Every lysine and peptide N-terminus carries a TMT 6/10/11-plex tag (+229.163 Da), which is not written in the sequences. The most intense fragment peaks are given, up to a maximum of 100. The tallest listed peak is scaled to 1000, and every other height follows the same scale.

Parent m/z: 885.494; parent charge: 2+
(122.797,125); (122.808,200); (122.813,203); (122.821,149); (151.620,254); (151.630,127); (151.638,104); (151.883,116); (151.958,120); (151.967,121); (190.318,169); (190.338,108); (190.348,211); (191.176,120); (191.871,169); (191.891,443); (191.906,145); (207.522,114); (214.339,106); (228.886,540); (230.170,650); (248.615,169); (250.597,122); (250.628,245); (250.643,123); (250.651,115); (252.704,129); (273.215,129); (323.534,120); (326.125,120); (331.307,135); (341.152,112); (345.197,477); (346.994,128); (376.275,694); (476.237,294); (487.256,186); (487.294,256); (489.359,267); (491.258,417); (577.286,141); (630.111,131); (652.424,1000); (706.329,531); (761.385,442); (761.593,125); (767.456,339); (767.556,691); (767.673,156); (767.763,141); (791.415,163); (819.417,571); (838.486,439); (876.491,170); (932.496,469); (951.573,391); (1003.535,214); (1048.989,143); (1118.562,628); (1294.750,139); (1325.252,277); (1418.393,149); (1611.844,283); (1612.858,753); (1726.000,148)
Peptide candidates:
* DMTELIADYLK, almost certain, 99%
Calculated monoisotopic mass: 1768.9687 Da
Share of listed intensity explained: 44%
Backbone bonds with an ion: 10 of 10
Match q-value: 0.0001
Fragment assignments: 230.170 = tag ion, 345.197 = b1, 376.275 = y1, 476.237 = b2, 489.359 = y2, 577.286 = b3, 652.424 = y3, 706.329 = b4, 767.456 = y4, 791.415 = a5, 819.417 = b5, 838.486 = y5, 876.491 = precursor-H2O^2, 932.496 = b6, 951.573 = y6, 1003.535 = b7, 1118.562 = b8, 1294.750 = y9

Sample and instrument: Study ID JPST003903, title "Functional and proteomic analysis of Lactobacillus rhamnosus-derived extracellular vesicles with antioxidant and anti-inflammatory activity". The analysed material came from Lacticaseibacillus rhamnosus. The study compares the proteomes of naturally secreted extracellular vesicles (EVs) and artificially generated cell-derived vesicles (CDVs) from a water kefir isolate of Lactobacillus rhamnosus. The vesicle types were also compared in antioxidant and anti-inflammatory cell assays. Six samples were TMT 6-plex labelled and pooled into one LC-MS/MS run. The sample was digested using trypsin. Method used for fragmentation: HCD.